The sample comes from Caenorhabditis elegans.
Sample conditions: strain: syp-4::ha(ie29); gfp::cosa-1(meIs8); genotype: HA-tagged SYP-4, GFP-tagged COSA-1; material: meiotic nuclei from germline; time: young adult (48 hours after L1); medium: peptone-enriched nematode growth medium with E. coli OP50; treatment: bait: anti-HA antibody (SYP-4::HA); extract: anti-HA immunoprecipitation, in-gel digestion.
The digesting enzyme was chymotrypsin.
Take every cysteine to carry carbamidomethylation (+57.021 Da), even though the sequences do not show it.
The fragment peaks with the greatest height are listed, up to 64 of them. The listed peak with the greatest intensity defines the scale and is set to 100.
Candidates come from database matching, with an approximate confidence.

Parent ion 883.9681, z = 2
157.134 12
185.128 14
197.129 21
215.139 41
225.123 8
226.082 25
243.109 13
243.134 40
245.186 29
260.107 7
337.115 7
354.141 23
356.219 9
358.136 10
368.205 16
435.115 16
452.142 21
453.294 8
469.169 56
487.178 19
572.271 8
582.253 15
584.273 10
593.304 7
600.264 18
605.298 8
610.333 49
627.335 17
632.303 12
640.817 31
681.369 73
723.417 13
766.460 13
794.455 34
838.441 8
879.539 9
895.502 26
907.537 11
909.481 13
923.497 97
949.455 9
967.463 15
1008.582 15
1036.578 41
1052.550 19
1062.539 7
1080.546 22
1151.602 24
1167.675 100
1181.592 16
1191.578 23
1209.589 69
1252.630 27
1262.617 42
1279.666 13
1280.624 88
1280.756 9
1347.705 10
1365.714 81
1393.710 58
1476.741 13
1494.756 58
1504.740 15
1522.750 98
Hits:
1. ENQDLPNRIEAIEIL: almost certain
Mods: none
Molecular formula: C76H127N21O27
Calculated mass: 1765.9210 Da
Backbone bonds with an ion: 8 of 14
From protein: Mitochondrial-processing peptidase subunit alpha (mppa-1, Q95XN2)
Species: Caenorhabditis elegans
Peak identities: 157.13 (int. AI-CO) | 185.13 (int. AI) | 215.14 (int. IE-CO) | 225.12 (int. IE-H2O) | 226.08 (b2-H2O) | 243.11 (int. NQ) | 243.13 (int. IE) | 245.19 (y2) | 354.14 (b3-H2O) | 356.22 (y3-H2O) | 358.14 (int. NQD) | 368.21 (int. PNR) | 469.17 (b4-H2O) | 487.18 (b4) | 572.27 (a5) | 582.25 (b5-H2O) | 600.26 (b5) | 605.30 (b10++) | 610.33 (int. PNRIE) | 632.30 (b11-NH3++) | 640.82 (b11++) | 681.37 (int. PNRIEA) | 949.46 (b8-H2O) | 967.46 (b8) | 1052.55 (a9) | 1062.54 (b9-H2O) | 1080.55 (b9) | 1167.68 (y10) | 1181.59 (a10) | 1191.58 (b10-H2O) | 1209.59 (b10) | 1252.63 (a11) | 1262.62 (b11-H2O) | 1280.62 (b11) | 1280.76 (y11) | 1365.71 (a12) | 1393.71 (b12) | 1494.76 (a13) | 1504.74 (b13-H2O) | 1522.75 (b13)